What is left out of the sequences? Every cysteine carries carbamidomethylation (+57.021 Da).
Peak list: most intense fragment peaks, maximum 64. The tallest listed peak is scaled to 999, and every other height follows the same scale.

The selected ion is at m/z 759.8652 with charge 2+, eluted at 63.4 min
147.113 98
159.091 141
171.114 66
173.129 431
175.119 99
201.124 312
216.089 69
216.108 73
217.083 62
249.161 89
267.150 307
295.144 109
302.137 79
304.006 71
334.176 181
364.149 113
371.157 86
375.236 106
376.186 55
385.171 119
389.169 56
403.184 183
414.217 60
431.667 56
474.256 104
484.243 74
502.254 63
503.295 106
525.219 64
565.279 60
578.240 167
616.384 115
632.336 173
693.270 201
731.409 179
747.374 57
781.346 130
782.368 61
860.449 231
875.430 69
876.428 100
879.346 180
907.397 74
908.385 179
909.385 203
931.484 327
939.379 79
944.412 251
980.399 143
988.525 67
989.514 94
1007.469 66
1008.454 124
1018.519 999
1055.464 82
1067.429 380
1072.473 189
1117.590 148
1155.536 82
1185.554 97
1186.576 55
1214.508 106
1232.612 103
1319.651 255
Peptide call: AVYLQYTDENFR
How sure: 0.90
Modified residues: none | Theoretical neutral mass: 1517.7151 Da | Matched intensity: 12% | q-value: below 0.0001 | Source protein: ferroxidase (CP, A0A3Q1NJB1) | Residues: 70-81 | Observed mass: 1517.716 Da | Order taken from the database: A1-V2, T7-D8, E9-F11
Matched peaks: b2+ = 171.114, y1+ = 175.119, b3+ = 334.176, y4+ = 565.279, y6+ = 781.346, y7+ = 944.412, y8+ = 1072.473, y9+ = 1185.554
Probably mixed in: SLSDVSAEDIQSLR (2+), giving b2+ = 201.124, y3+ = 375.236, b4+ = 403.184, b5+ = 502.254, y4+ = 503.295, y6+ = 731.409, y7+ = 860.449, y8+ = 931.484, y9+ = 1018.519, y10+ = 1117.590, y11+ = 1232.612, y12+ = 1319.651

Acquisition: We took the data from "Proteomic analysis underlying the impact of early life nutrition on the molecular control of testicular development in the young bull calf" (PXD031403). Organism(s): Bos taurus. Enzyme used for proteolysis: trypsin. Spectra were recorded on Q Exactive using HCD fragmentation.